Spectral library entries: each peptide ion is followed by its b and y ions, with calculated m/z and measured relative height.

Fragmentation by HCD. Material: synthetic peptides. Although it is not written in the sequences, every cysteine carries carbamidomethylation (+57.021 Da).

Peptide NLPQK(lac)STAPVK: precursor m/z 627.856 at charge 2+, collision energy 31
147.1128 55 y1
228.1343 29 b2
246.1812 9 y2
325.1870 8 b3
343.2340 19 y3
414.2711 2 y4
421.2243 1 b7²⁺
453.2456 15 b4
465.7664 3 y8²⁺
514.2928 100 y9²⁺
515.3188 1 y5
602.3508 16 y6
802.4669 15 y7
1027.5782 23 y9
1108.5997 3 b10

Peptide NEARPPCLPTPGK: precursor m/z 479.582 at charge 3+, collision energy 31
147.1128 91 y1
204.1343 100 y2
250.1474 15 y5²⁺
301.1870 76 y3
402.2347 13 y4
435.2311 7 y8²⁺
483.7575 3 y9²⁺
499.2875 42 y5
561.8080 6 y10²⁺
597.3266 36 y11²⁺
612.3715 16 y6
617.3058 2 b11²⁺
661.8479 7 y12²⁺
665.3365 3 b6
825.3672 1 b7
869.4550 1 y8
938.4512 1 b8
966.5077 6 y9
1035.5040 1 b9

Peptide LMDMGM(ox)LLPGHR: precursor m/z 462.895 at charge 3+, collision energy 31
175.1190 34 y1
233.6297 14 y4²⁺
245.1318 7 b2
312.1779 5 y2
369.1993 12 y3
448.7422 6 y8²⁺
466.2521 100 y4
514.2625 4 y9²⁺
548.2207 4 b5
571.7759 5 y10²⁺
579.3362 11 y5
692.4202 12 y6
695.2561 10 b6
808.3402 3 b7
839.4556 3 y7
896.4771 3 y8

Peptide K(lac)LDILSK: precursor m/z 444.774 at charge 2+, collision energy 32
147.1128 81 y1
234.1448 3 y2
314.2074 17 b2
344.7156 16 y6²⁺
347.2289 3 y3
429.2344 45 b3
460.3130 62 y4
542.3184 5 b4
575.3399 85 y5
688.4240 100 y6

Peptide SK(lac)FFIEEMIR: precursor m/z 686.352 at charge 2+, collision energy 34
175.1190 71 y1
288.1554 80 b2
288.2030 21 y2
348.1918 5 b5²⁺
419.2435 12 y3
435.2238 30 b3
469.2442 3 y7²⁺
548.2861 17 y4
582.2922 4 b4
677.3287 29 y5
790.4128 31 y6
937.4811 57 y7
1084.5496 100 y8